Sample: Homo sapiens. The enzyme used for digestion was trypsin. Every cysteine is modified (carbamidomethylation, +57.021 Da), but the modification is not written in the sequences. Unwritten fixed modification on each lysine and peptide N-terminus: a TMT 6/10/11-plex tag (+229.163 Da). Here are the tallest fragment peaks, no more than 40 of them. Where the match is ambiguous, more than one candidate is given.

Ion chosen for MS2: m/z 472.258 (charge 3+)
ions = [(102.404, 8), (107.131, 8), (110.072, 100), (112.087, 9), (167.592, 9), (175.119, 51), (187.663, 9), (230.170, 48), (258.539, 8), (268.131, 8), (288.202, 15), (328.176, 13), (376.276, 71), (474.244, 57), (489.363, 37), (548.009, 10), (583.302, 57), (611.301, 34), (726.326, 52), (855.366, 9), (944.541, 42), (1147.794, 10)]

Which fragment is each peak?
110.07 (imm(H)), 230.17 (tag ion), 376.28 (y(1)), 474.24 (b(2)), 489.36 (y(2)), 583.30 (a(3)), 611.30 (b(3)), 726.33 (b(4)), 855.37 (b(5))

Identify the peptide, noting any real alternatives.
EDHDEALK
Confidence: firm

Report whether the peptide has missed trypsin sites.
It has none.

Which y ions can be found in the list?
y1 and y2.

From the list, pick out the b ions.
b2, b3, b4 and b5.

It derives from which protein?
Protein prune homolog 2 (PRUNE2, Q8WUY3), residues 806 to 813.